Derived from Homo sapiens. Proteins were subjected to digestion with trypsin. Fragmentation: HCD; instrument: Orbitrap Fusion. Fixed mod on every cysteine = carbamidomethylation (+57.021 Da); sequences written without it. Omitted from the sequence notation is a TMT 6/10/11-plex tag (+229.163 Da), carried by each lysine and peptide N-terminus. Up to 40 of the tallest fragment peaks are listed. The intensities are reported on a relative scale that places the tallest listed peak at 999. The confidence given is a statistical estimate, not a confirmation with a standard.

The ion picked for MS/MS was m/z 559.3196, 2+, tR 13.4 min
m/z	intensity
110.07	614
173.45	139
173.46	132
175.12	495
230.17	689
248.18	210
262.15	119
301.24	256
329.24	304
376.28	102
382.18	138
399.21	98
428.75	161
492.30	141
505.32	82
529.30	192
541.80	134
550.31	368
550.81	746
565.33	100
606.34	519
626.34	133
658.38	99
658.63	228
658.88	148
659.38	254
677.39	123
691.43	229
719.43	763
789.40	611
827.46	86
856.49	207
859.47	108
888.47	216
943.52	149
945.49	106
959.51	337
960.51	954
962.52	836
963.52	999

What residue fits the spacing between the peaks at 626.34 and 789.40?
Spacing 163.06 -> tyrosine (Y), residue mass 163.06.

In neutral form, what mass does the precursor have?
Take the m/z, subtract 1.00728, multiply what remains by 2, and you get 1116.625 Da.

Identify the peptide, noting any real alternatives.
VYNIHSR
Confidence: 99%
Other contenders: nothing close

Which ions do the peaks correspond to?
b4 at 719.43 | p-NH3(2+) at 550.81 | intact tag at 230.17 | imm(H) at 110.07 | y6 at 789.40 | b3 at 606.34 | y1 at 175.12 | p-H2O(2+) at 550.31 | b1 at 329.24 | a1 at 301.24 | a4 at 691.43 | b5 at 856.49 | b5(2+) at 428.75 | b6 at 943.52 | b2 at 492.30 | y3-NH3 at 382.18 | y5 at 626.34 | y2 at 262.15 | y3 at 399.21

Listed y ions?
y1, y2, y3, y5 and y6.